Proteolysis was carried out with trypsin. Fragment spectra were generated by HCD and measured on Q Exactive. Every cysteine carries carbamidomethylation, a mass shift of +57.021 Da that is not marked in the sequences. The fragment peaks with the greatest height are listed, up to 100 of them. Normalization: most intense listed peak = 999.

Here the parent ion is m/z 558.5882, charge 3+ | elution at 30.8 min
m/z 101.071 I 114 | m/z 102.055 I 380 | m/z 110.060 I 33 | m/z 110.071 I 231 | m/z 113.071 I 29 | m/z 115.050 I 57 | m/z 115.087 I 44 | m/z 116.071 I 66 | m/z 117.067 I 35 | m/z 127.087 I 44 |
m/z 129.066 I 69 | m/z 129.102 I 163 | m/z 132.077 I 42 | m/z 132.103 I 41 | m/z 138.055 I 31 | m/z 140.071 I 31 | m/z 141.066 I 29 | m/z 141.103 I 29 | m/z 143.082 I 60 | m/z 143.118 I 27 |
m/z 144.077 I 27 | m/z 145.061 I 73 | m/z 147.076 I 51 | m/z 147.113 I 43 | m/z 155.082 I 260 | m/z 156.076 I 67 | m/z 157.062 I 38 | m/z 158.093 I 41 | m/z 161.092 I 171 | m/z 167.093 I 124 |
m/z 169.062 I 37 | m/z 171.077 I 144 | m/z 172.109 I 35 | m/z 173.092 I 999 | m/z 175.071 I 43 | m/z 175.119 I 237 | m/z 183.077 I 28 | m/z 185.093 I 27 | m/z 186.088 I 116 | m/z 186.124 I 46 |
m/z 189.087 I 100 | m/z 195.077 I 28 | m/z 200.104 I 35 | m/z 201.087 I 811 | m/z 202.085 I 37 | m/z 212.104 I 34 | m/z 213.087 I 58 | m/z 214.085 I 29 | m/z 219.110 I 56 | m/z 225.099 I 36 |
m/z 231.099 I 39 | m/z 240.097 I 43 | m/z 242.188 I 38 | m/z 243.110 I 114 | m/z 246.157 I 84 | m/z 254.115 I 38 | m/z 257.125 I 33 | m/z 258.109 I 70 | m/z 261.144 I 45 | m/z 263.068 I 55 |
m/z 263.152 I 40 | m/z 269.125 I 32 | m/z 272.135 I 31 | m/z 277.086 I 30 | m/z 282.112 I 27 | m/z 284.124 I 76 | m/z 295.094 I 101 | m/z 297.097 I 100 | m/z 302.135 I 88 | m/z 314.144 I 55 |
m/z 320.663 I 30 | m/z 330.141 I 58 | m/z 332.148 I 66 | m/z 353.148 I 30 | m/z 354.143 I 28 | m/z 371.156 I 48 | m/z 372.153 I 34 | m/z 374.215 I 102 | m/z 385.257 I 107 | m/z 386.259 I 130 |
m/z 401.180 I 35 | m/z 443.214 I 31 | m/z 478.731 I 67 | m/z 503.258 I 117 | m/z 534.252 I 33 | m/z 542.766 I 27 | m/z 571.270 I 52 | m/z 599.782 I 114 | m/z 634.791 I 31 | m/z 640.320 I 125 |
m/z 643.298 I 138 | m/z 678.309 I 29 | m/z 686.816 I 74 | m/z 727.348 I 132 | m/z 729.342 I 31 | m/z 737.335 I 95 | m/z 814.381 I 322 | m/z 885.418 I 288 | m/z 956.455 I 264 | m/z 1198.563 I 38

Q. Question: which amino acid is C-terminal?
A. Residue: arginine (R).

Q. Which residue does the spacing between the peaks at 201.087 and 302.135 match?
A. The spacing of 101.048 matches threonine (T), whose residue mass is 101.048.

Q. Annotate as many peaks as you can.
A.
y1	175.119
y2	246.157
y3	374.215
y4	503.258
y5	640.320
y5++	320.663
y6	727.348
y7	814.381
y8	885.418
y8++	443.214
y9	956.455
y9++	478.731
y10++	542.766
y11++	571.270
y12	1198.563
y12++	599.782
y13++	643.298
y14++	686.816
y15++	737.335
b2	201.087
b3	302.135
y1-NH3	158.093
y10-NH3++	534.252
y13-NH3++	634.791
b2-H2O	183.077
b3-H2O	284.124
b4-H2O	371.156
a2	173.092
GG internal	115.050
AA-CO internal	115.087
SG-CO internal	117.067
AA internal	143.082
SG internal	145.061
SS-CO internal	147.076
SS-H2O internal	157.062
TS-CO internal	161.092
TS-H2O internal	171.077
QA-CO internal	172.109
SS internal	175.071
GQ internal	186.088
TS internal	189.087
QA internal	200.104
ET-H2O internal	213.087
SH internal	225.099
ET internal	231.099
EQ-H2O internal	240.097
GGQ internal	243.110
GQA internal	257.125
EQ internal	258.109
GGQA internal	314.144
SGGQ internal	330.141
SHE internal	354.143
imm. Q	101.071
imm. E	102.055
imm. H	110.071

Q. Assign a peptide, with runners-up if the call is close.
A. AETSSGGQAASSHEQAR
Match confidence: 99%